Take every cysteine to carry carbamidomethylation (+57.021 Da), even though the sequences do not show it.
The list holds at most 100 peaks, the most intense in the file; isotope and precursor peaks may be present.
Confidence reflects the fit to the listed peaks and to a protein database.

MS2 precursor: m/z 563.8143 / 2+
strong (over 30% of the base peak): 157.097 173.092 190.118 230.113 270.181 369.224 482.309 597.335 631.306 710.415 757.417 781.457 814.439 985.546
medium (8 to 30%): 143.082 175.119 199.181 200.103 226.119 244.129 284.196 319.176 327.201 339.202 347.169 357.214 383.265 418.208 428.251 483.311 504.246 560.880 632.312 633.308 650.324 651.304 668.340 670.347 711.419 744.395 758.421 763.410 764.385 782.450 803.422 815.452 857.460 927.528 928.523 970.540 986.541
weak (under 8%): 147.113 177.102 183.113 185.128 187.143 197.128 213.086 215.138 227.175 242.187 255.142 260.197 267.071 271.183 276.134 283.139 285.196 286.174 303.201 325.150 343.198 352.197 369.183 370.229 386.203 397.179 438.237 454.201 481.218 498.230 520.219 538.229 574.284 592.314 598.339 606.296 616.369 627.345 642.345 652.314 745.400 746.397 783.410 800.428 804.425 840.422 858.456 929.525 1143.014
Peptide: (+42.01)-VGFALDLPPR (confidence 0.99)
Modified residues: acetylation on the N-terminus; Theoretical neutral mass: 1125.6182 Da; Precursor mass error: -3.7 ppm; Explained intensity: 24%; Cleavages seen: 7 of 9; From protein: WW domain-binding protein 11 (WBP11, Q9Y2W2); Location: 219-228; Precursor neutral mass: 1125.614 Da
Identified fragments: 175.119 is y1 | 369.224 is y3 | 482.309 is y4 | 597.335 is y5 | 710.415 is y6 | 781.457 is y7 | 985.546 is y9 | 255.142 is y2-NH3 | 352.197 is y3-NH3 | 276.134 is int(GFA) | 370.229 is y3 13C | 483.311 is y4 13C | 598.339 is y5 13C | 711.419 is y6 13C | 986.541 is y9 13C

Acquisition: The biological material was derived from Homo sapiens. Sample details: strain: NB4; material: cells; medium: RPMI-1640; method: label-free nanoLC-MS/MS, Q Exactive, Top10 HCD. Proteins were digested with trypsin. The fragments were produced by HCD.